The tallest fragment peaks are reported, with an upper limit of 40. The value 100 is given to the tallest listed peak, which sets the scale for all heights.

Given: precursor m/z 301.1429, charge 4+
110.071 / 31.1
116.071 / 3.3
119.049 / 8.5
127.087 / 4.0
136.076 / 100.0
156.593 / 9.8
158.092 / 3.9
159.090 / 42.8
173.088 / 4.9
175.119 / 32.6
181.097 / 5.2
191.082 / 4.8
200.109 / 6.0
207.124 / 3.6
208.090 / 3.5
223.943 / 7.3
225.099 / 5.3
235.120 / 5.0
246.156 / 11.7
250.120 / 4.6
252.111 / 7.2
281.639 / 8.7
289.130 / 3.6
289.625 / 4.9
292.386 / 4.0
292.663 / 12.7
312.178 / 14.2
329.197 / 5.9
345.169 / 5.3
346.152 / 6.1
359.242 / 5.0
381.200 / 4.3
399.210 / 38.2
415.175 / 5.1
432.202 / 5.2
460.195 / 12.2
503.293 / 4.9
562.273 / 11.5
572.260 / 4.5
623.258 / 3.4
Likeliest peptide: QPHNYYSHR
Confidence: 99%
Calculated monoisotopic mass: 1200.5425 Da; Precursor mass error: +0.0 ppm; Cleavages seen: 4 of 8; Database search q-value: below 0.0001; Organism: Homo sapiens
What each peak is: 136.076 = imm(Y); 399.210 = y3; 175.119 = y1; 110.071 = imm(H); 312.178 = y2; 460.195 = b4-NH3; 562.273 = y4; 156.593 = y2²⁺; 281.639 = y4²⁺; 252.111 = int. HN; 346.152 = b3-NH3; 200.109 = y3²⁺; 345.169 = b3-H2O; 225.099 = int. SH; 415.175 = int. HNY; 235.120 = int. PH; 173.088 = b3-H2O²⁺; 381.200 = y3-H2O; 158.092 = y1-NH3; 207.124 = int. PH-CO; 623.258 = b5-NH3

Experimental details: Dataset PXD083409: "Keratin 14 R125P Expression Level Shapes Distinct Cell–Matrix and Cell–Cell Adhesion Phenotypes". Source species: Homo sapiens. Experimental condition: material: integrin adhesion complexes from keratinocytes; time: 72 h culture; extract: DTBP-crosslinked integrin adhesion complex isolation, in-gel trypsin digestion. The peptides come from proteins digested with trypsin. These spectra were measured on Q Exactive HF.